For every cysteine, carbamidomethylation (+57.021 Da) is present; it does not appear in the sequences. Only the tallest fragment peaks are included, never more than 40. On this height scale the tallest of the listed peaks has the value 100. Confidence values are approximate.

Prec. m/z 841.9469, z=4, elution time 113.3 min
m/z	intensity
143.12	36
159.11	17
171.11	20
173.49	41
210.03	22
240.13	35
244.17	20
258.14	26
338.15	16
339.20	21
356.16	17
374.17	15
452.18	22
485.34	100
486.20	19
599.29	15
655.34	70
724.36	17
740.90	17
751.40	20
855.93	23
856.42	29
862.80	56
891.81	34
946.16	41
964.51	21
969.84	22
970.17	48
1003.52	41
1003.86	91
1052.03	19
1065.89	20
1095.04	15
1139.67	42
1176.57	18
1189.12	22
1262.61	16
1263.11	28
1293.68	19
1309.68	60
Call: GISVTAYSPLGSPDRPSAKPEDPSLLEDPKIK
Posterior probability: 90%
Modifications: none | Monoisotopic mass: 3363.7562 Da | Intensity explained: 58% | Backbone bonds with an ion: 10 of 31 | Protein: Aldose reductase-related protein 2 (Akr1b8, P45377) | Protein's organism: Mus musculus | Observed mass: 3363.758 Da | Order taken from the database: G1-I2, P9-K19, P20-D22, P23-D28, P29-K32
Interpreted peaks: a2+ = 143.12 | b2+ = 171.11 | b3-H2O+ = 240.13 | b3+ = 258.14 | b4-H2O+ = 339.20 | y4+ = 485.34 | y13++ = 740.90 | y24+++ = 862.80 | y25+++ = 891.81 | y26+++ = 946.16 | y27+++ = 969.84 | y27+++ M+1 = 970.17 | y28+++ = 1003.52 | y28+++ M+1 = 1003.86 | y10+ = 1139.67 | y24++ = 1293.68 | b26-H2O++ = 1309.68

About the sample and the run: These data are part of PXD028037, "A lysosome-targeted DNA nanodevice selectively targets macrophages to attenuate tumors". Material from Mus musculus was analysed. The protease here was trypsin. Spectra were recorded on Orbitrap Fusion Lumos using HCD fragmentation.